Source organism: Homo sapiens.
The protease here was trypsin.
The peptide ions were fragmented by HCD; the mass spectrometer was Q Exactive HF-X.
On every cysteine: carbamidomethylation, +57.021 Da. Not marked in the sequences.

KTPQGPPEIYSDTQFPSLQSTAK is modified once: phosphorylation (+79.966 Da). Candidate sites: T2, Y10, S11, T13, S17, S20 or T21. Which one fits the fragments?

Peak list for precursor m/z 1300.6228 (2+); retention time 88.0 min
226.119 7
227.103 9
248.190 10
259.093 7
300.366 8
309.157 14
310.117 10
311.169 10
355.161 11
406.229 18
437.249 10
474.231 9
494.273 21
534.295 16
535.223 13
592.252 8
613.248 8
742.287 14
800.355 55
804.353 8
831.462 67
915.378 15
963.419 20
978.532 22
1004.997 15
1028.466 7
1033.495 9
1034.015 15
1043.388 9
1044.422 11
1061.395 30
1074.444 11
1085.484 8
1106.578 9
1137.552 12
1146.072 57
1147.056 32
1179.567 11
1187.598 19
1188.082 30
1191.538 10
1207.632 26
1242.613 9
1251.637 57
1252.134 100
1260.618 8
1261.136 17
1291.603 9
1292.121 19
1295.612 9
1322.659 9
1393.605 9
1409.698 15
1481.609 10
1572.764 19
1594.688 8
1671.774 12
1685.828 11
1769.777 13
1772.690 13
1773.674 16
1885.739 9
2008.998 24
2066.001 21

Site = T2; peptide = KT(+79.97)PQGPPEIYSDTQFPSLQSTAK. The site that agrees with y21²⁺ at 1146.072, y18 at 2008.998 and y19 at 2066.001 is T2 and not Y10. The observation of y21²⁺ at 1146.072, y18 at 2008.998 and y19 at 2066.001 is consistent with T2 and inconsistent with S11. Checked against y21²⁺ at 1146.072, y11 at 1207.632 and y18 at 2008.998: T2 fits, no fit for T13.

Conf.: firm
Identified fragments:
1252.134 precursor-H3PO4²⁺ 13C
831.462 y8
1146.072 y21²⁺
1251.637 precursor-H3PO4²⁺
1207.632 y11
2008.998 y18
978.532 y9
494.273 b5-H3PO4
2066.001 y19
1572.764 y14
1292.121 precursor-NH3²⁺
1187.598 y22-H3PO4²⁺
406.229 y4
534.295 y5
1004.997 y18²⁺
1409.698 y13
535.223 b4
1769.777 b15
1671.774 b15-H3PO4
1137.552 y21-NH3²⁺
1685.828 y15
1191.538 b10
310.117 b2
437.249 b4-H3PO4
1106.578 y10
227.103 PE internal
1393.605 b12
1033.495 y19²⁺
1291.603 precursor-H2O²⁺
1295.612 b12-H3PO4
1322.659 y12
592.252 b5
1028.466 b9
226.119 PQ internal